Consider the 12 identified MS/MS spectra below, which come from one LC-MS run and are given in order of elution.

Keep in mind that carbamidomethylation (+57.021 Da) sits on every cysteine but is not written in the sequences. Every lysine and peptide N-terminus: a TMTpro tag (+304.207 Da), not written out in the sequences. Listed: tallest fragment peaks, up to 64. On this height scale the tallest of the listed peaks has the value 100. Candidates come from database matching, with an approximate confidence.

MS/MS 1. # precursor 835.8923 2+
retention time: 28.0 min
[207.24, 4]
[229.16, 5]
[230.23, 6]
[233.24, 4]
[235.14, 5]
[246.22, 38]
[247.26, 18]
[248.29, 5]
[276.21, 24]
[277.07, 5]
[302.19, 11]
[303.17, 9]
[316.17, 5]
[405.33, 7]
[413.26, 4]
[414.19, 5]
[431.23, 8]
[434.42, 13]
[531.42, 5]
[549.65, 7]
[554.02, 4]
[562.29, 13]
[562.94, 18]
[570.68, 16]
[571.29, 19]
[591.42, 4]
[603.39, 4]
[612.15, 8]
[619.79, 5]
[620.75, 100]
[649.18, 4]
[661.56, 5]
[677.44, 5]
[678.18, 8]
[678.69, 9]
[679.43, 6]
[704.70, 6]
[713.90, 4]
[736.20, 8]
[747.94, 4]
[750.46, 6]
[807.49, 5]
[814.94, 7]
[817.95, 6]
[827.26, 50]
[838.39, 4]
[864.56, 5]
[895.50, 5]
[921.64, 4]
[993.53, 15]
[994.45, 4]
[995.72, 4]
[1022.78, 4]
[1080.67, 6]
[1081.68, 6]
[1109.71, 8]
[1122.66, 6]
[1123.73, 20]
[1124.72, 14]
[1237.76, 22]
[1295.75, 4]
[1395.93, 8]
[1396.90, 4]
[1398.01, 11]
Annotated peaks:
  276.21 y2
  405.33 y3
  591.42 y5
  678.69 y6
  807.49 y7
  1109.71 y10
  1237.76 y11
  434.42 b1
  562.29 b2
  736.20 b4
  864.56 b5
  993.53 b6
  1080.67 b7
  1395.93 b10
  827.26 precursor-H2O++
  994.45 b6 iso1
  1396.90 b10 iso1
Leading candidate: EQSSQESGEETR
Confidence: 99%

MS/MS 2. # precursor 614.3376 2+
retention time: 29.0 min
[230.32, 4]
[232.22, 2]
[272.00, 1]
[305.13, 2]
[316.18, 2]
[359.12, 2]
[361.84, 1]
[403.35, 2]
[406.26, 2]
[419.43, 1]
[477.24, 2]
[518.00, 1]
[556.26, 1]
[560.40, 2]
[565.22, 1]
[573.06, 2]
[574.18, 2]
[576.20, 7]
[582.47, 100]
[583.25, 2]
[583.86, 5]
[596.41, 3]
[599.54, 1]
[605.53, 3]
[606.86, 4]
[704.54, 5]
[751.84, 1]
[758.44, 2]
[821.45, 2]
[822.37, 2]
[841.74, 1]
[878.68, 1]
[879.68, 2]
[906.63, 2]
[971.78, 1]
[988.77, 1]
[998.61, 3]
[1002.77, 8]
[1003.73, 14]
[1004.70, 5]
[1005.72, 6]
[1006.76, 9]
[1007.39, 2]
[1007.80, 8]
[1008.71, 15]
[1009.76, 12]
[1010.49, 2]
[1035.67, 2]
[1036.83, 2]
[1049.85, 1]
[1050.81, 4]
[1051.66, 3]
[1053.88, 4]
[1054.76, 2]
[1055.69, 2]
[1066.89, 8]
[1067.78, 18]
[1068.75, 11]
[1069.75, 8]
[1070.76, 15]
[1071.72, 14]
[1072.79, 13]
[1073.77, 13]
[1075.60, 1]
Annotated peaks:
  704.54 b4
  1053.88 b7
  605.53 precursor-H2O++
  1054.76 b7 iso1
Leading candidate: TAVQTTM(ox)R
Confidence: 90%

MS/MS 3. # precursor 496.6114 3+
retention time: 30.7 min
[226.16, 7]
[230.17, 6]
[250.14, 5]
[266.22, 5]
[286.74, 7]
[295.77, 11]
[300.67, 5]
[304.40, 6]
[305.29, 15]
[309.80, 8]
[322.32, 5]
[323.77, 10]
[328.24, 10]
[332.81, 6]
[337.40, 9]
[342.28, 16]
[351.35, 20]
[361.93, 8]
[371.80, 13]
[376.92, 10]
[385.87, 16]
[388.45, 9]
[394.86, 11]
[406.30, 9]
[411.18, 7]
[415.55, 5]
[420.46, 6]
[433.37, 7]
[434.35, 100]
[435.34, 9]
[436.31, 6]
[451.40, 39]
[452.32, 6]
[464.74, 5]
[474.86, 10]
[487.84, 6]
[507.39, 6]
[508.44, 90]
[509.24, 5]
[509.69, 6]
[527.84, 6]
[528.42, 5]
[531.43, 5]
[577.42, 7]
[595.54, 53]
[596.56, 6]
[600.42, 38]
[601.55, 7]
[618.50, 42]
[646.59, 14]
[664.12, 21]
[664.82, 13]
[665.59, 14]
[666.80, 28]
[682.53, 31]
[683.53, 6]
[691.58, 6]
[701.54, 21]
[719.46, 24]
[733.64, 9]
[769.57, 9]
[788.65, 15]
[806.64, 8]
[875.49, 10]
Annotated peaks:
  451.40 y1
  508.44 y2
  595.54 y3
  682.53 y4
  769.57 y5
  527.84 y8++
  434.35 b1
  531.43 b2
  618.50 b3
  719.46 b4
  806.64 b5
  433.37 y1-H2O
  577.42 y3-H2O
  600.42 b3-H2O
  351.35 b4-H2O++
  394.86 b5-H2O++
  875.49 b6-H2O
  406.30 a1
  435.34 b1 iso1
  452.32 y1 iso1
  596.56 y3 iso1
  601.55 b3-H2O iso1
  683.53 y4 iso1
Leading candidate: EPSTSSSGK
Confidence: 99%

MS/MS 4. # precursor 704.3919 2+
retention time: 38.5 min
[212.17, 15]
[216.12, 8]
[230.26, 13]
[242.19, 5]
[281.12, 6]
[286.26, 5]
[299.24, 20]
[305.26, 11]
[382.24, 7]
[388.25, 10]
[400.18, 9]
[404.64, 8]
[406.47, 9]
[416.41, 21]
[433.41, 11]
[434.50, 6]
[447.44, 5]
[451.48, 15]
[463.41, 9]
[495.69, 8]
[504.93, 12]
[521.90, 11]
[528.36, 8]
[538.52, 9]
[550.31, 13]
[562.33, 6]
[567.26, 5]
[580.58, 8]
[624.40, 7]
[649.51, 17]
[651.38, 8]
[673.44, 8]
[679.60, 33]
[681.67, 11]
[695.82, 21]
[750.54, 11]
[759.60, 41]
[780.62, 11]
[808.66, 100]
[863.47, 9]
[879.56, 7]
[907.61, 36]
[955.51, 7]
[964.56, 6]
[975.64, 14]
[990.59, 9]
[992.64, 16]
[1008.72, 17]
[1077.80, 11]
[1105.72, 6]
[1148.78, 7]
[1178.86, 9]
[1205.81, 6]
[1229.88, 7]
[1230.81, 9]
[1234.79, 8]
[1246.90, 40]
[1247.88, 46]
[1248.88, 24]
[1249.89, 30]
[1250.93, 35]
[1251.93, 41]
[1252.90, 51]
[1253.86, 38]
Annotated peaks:
  416.41 y3
  759.60 y6
  975.64 y8
  433.41 b1
  649.51 b3
  750.54 b4
  863.47 b5
  992.64 b6
  1105.72 b7
  286.26 y2-NH3
  528.36 y4-NH3
  964.56 a6
  1205.81 a8
  695.82 precursor-H2O++
Leading candidate: QTDTLELQR
Confidence: 90%

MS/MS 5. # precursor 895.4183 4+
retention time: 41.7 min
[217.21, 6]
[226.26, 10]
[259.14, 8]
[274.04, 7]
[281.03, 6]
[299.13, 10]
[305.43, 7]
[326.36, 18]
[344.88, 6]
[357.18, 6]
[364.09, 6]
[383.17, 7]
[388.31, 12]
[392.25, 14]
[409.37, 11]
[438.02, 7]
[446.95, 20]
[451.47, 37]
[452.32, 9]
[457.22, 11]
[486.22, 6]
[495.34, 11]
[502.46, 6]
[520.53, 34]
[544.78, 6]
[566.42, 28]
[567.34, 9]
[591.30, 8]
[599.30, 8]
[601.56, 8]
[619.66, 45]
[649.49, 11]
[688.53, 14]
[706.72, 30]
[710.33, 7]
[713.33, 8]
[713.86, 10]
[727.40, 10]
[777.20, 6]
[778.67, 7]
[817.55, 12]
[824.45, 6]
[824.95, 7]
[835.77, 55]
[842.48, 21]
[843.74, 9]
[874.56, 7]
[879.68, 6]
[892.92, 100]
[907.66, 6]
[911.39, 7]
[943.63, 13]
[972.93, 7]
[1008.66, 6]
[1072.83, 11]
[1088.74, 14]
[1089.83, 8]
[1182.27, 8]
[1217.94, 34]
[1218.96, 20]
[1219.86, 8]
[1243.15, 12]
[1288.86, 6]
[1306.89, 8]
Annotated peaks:
  451.47 y1
  566.42 y2
  713.86 y3
  842.48 y4
  943.63 y5
  1072.83 y6
  1306.89 y8
  392.25 b1
  520.53 b2
  619.66 b3
  706.72 b4
  835.77 b5
  892.92 b6
  446.95 b6++
  1088.74 b8
  1217.94 b9
  1288.86 y8-H2O
  502.46 b2-H2O
  601.56 b3-H2O
  688.53 b4-H2O
  817.55 b5-H2O
  452.32 y1 iso1
  567.34 y2 iso1
  1218.96 b9 iso1
Leading candidate: SQVSEGPVEPSNWNQNSQSM(ox)ETEM(ox)DK
Confidence: 99%

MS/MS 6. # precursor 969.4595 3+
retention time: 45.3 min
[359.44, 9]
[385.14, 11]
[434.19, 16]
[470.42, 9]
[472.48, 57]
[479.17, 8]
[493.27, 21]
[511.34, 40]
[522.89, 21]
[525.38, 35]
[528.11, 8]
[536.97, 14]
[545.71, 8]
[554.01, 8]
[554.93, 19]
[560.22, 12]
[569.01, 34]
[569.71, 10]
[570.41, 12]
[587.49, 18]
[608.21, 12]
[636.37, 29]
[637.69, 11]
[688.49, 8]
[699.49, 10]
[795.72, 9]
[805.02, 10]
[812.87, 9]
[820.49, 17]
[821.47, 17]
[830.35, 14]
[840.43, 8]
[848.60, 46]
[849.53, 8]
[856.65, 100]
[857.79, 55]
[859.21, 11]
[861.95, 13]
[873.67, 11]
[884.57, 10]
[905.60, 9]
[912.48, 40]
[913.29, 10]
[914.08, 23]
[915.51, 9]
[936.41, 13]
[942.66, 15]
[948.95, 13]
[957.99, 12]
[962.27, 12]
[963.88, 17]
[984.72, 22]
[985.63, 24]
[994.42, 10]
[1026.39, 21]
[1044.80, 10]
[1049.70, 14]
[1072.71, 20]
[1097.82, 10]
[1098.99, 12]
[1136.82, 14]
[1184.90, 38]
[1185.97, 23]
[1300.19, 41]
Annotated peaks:
  359.44 y3
  472.48 y4
  587.49 y5
  688.49 y6
  856.65 y8
  984.72 y9
  1097.82 y10
  1184.90 y11
  636.37 b3
  912.48 b5
  1049.70 b6
  525.38 b6++
  569.01 b7++
  861.95 b13++
  905.60 b14++
  962.27 b15++
  1026.39 b16++
  570.41 y5-NH3
  884.57 a5
  963.88 precursor-H2O+++
  857.79 y8 iso1
  913.29 b5 iso1
  1185.97 y11 iso1
Leading candidate: ESDM(ox)EHSPSGTEDSLQPATDLLAR
Confidence: 99%

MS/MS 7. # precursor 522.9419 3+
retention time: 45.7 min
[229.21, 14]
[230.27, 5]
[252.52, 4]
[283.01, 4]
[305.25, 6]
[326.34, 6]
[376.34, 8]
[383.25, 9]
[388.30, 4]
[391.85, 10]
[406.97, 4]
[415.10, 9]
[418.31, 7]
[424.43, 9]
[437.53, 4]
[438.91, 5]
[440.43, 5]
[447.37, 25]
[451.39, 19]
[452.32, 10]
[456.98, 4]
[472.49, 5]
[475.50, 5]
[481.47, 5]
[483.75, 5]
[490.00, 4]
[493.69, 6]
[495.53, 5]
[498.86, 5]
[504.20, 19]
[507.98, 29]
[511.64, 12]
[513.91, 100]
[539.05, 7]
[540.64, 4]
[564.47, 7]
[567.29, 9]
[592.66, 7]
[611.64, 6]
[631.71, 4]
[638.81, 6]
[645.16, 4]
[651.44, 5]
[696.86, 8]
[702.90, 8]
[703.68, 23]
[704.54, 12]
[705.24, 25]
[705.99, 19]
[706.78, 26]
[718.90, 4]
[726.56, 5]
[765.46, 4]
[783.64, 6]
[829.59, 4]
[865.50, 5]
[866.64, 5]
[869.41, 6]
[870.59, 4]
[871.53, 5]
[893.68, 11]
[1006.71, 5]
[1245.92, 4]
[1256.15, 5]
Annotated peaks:
  376.34 b1
  651.44 b3
  765.46 b4
  383.25 b4++
  893.68 b5
  447.37 b5++
  1006.71 b6
  229.21 y2-H2O
  504.20 b2 or b6++
Leading candidate: AQM(ox)NQIQSVEV
Confidence: 90%

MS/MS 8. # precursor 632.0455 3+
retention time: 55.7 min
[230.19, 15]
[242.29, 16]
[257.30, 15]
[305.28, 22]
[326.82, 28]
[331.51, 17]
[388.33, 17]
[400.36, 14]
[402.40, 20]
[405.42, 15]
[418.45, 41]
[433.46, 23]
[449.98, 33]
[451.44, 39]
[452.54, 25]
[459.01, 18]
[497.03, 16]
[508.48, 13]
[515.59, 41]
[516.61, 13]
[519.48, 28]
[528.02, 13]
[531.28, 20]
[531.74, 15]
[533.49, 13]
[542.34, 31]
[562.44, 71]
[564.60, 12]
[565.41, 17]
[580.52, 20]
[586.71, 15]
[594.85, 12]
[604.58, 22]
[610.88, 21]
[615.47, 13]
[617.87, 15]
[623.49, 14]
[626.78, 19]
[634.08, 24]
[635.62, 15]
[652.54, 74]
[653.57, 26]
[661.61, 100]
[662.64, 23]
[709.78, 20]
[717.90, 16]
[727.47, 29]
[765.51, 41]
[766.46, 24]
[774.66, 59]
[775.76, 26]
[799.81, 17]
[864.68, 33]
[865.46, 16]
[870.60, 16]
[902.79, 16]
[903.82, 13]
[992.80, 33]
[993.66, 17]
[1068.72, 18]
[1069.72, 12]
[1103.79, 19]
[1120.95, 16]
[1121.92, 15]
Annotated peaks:
  402.40 y3
  515.59 y4
  652.54 y5
  765.51 y6
  864.68 y7
  992.80 y8
  497.03 y8++
  1120.95 y9
  617.87 y10++
  433.46 b1
  562.44 b2
  661.61 b3
  774.66 b4
  902.79 b5
  565.41 b7++
  257.30 y2-NH3
  1103.79 y9-NH3
  405.42 a1
  516.61 y4 iso1
  653.57 y5 iso1
  662.64 b3 iso1
  766.46 y6 iso1
  775.76 b4 iso1
  993.66 y8 iso1
Leading candidate: QEVLQQVLHLQVR
Confidence: 99%

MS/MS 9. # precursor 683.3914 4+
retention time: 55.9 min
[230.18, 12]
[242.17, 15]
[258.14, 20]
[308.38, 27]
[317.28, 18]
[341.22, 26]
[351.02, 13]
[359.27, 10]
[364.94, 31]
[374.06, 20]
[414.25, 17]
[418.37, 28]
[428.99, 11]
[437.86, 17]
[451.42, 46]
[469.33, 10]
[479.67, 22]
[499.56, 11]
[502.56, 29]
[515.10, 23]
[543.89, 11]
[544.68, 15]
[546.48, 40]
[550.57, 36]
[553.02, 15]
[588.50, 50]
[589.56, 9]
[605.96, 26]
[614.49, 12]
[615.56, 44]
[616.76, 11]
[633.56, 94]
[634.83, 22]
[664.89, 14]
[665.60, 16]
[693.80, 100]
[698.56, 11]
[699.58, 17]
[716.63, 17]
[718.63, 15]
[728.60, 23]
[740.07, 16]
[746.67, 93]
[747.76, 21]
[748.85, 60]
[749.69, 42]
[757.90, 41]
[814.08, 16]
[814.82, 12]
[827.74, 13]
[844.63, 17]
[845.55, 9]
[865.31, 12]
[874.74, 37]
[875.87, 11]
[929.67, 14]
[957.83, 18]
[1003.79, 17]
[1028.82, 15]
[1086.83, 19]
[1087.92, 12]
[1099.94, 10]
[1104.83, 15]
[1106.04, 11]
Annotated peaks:
  451.42 y1
  588.50 y2
  716.63 y3
  844.63 y4
  957.83 y5
  1028.82 y6
  515.10 y6++
  550.57 y7++
  693.80 y10++
  757.90 y11++
  814.08 y12++
  418.37 b1
  546.48 b2
  633.56 b3
  746.67 b4
  874.74 b5
  1003.79 b6
  1104.83 b7
  698.56 y3-H2O
  615.56 b3-H2O
  728.60 b4-H2O
  718.63 a4
  589.56 y2 iso1
  616.76 b3-H2O iso1
  747.76 b4 iso1
  845.55 y4 iso1
  875.87 b5 iso1
Leading candidate: LQSIQETLQGTQAALQQHK
Confidence: 99%

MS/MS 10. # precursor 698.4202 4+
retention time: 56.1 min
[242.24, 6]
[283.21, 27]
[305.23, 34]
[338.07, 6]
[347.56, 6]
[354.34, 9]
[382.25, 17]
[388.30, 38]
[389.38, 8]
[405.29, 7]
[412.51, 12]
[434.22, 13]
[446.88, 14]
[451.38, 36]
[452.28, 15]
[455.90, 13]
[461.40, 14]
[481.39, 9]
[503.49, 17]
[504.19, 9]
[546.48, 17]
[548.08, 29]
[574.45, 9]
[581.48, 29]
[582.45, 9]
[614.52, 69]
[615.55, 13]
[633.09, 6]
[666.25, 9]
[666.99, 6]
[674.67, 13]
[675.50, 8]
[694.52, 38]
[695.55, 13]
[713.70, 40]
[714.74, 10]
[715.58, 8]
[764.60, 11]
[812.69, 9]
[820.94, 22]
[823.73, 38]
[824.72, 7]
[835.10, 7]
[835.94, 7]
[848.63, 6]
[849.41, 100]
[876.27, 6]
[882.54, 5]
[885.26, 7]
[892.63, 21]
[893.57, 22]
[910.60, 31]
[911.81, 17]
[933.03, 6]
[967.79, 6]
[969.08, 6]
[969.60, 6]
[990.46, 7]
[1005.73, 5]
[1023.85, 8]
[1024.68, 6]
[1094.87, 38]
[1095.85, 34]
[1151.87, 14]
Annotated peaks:
  451.38 y1
  614.52 y2
  713.70 y3
  812.69 y4
  1094.87 y7
  548.08 y7++
  820.94 y9++
  434.22 b1
  581.48 b2
  694.52 b3
  823.73 b4
  412.51 b4++
  910.60 b5
  1023.85 b6
  1151.87 b7
  633.09 b8++
  849.41 b9++
  990.46 b12++
  892.63 b5-H2O
  1005.73 b6-H2O
  452.28 y1 iso1
  582.45 b2 iso1
  615.55 y2 iso1
  695.55 b3 iso1
  714.74 y3 iso1
  824.72 b4 iso1
  1024.68 b6 iso1
Leading candidate: EFIESLQLKPGQVVYK
Confidence: 99%

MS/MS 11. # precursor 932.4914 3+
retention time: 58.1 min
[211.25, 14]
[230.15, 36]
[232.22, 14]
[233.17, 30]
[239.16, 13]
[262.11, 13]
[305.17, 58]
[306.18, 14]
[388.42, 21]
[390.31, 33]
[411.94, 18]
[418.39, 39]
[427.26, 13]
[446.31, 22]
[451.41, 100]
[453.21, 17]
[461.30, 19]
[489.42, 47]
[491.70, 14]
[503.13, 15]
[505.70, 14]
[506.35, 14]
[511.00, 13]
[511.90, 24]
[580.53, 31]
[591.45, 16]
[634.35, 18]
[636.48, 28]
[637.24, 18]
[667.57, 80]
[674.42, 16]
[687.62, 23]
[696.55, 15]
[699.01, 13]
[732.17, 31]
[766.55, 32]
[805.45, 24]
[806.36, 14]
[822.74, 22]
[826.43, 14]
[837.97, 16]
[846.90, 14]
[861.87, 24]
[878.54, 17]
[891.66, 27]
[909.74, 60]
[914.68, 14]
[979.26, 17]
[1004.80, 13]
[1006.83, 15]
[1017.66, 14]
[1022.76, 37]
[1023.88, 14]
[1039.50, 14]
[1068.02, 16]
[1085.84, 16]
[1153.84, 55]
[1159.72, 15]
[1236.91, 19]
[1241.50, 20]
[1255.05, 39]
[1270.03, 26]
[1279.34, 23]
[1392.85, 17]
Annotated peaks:
  451.41 y1
  580.53 y2
  667.57 y3
  766.55 y4
  1085.84 y7
  418.39 b1
  489.42 b2
  636.48 b3
  909.74 b6
  1022.76 b7
  1153.84 b8
  1255.05 b9
  696.55 b10++
  732.17 b11++
  891.66 b6-H2O
  1004.80 b7-H2O
  1236.91 b9-H2O
  687.62 b10-H2O++
  1006.83 b16-H2O++
  390.31 a1
  1023.88 b7 iso1
Leading candidate: LAFGESLMTHAM(ox)TFTAVSEK
Confidence: 99%

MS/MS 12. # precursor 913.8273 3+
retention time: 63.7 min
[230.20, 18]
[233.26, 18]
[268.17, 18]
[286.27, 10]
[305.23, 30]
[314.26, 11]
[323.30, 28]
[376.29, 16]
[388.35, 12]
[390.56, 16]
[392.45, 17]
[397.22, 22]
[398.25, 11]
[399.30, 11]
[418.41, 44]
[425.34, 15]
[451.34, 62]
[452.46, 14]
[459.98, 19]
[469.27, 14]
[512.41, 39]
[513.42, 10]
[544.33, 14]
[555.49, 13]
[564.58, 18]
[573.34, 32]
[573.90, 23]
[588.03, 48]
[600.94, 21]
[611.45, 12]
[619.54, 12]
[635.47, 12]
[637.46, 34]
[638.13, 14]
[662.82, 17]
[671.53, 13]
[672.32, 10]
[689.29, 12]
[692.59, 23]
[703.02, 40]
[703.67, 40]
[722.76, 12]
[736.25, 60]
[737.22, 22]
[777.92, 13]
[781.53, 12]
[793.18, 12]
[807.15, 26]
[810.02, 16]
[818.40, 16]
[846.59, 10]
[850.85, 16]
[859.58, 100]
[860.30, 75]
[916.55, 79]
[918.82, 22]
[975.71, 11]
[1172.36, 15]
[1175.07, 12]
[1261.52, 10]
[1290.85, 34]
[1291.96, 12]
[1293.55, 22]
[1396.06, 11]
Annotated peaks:
  451.34 y1
  564.58 y2
  692.59 y4
  918.82 y6
  459.98 y6++
  975.71 y7
  1175.07 y18++
  392.45 b1
  469.27 b5++
  671.53 b9++
  736.25 b10++
  635.47 y3 or y9++
  452.46 y1 iso1
Leading candidate: SREFIGSFLEM(ox)FGPEGALK
Confidence: 99%

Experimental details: Sample: Mus musculus. The digestion used trypsin. For these measurements the instrument was Orbitrap Eclipse and fragmentation was done by HCD. Fragment tolerance: 0.5 m/z.